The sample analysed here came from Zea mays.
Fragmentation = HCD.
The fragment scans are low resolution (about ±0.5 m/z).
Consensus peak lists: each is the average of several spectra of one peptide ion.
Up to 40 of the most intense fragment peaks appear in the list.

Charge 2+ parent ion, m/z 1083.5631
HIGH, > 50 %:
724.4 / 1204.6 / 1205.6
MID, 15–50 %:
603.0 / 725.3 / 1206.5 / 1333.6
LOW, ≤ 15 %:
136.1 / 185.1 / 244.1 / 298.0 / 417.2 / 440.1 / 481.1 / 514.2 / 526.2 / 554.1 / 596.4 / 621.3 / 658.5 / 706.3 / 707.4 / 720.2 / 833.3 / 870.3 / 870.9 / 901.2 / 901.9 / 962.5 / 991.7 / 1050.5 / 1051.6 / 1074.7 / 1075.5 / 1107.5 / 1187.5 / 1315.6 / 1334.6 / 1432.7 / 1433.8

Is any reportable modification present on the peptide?
None to report.

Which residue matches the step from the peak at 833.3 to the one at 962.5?
The residue matching the gap of 129.2 is glutamate (E), residue mass 129.0.

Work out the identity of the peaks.
244.1 is y2 +PK | 514.2 is y4 +RN | 724.4 is y6 +PI | 1050.5 is y10 | 526.2 is y10++ | 1107.5 is y11 +G | 1204.6 is y12 +P | 603.0 is y12++ | 1333.6 is y13 +E | 1432.7 is y14 +V | 870.3 is y17++ +GSY | 991.7 is y19++ +LE | 185.1 is b2 +LA | 298.0 is b3 +L | 833.3 is b8 | 962.5 is b9 +E | 1315.6 is y13-H2O | 658.5 is y13-H2O++ | 1074.7 is prec-H2O++ | 136.1 is Imm-Y | 725.3 is y6 M+1 | 1051.6 is y10 M+1 | 1205.6 is y12 M+1 | 1334.6 is y13 M+1 | 1433.8 is y14 M+1

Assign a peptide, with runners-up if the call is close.
LALEGSYVEPGPGGDPIRNPK (99%)

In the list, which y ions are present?
y2, y4, y6, y10, y11, y12, y13, y14, y17 and y19.

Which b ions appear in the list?
b2, b3, b8 and b9.

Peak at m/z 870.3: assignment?
m/z: 870.3 | Ion: y17++ | Description: the last 17 residues (GSYVEPGPGGDPIRNPK), charge 2+